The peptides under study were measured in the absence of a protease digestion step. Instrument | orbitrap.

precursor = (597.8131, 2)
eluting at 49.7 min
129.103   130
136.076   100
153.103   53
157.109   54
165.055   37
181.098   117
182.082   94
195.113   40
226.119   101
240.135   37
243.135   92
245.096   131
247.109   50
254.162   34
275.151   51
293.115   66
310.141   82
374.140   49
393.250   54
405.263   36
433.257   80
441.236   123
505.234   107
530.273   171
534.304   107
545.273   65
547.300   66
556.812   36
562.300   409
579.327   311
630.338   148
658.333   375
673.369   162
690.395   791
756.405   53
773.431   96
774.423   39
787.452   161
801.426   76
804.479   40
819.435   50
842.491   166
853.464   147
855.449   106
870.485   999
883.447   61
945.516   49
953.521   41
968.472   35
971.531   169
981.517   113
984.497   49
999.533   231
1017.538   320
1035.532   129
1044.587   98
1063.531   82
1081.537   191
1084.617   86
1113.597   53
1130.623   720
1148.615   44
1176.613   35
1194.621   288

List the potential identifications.
RYLEKPM(ox)EI - 99%

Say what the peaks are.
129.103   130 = ?
136.076   100 = Imm-Y
153.103   53 = ?
157.109   54 = ?
165.055   37 = ?
181.098   117 = ?
182.082   94 = ?
195.113   40 = ?
226.119   101 = ?
240.135   37 = ?
243.135   92 = y2-H2O
245.096   131 = ?
247.109   50 = ?
254.162   34 = ?
275.151   51 = ?
293.115   66 = ?
310.141   82 = ?
374.140   49 = int. PM(ox)E
393.250   54 = ?
405.263   36 = a3
433.257   80 = b3
441.236   123 = y4-CH4SO
505.234   107 = y4
530.273   171 = ?
534.304   107 = a4
545.273   65 = b4-NH3
547.300   66 = ?
556.812   36 = ?
562.300   409 = b4
579.327   311 = ?
630.338   148 = ?
658.333   375 = ?
673.369   162 = b5-NH3
690.395   791 = b5
756.405   53 = ?
773.431   96 = ?
774.423   39 = ?
787.452   161 = b6
801.426   76 = ?
804.479   40 = ?
819.435   50 = ?
842.491   166 = ?
853.464   147 = ?
855.449   106 = ?
870.485   999 = b7-CH4SO
883.447   61 = ?
945.516   49 = ?
953.521   41 = ?
968.472   35 = ?
971.531   169 = ?
981.517   113 = ?
984.497   49 = ?
999.533   231 = b8-CH4SO
1017.538   320 = ?
1035.532   129 = a8
1044.587   98 = ?
1063.531   82 = b8
1081.537   191 = ?
1084.617   86 = ?
1113.597   53 = ?
1130.623   720 = ?
1148.615   44 = ?
1176.613   35 = ?
1194.621   288 = precursor

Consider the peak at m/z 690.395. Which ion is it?
You are looking at b5 at m/z 690.395, which corresponds to the first 5 residues (RYLEK), charge 1+.

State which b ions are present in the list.
b3, b4, b5, b6 and b8.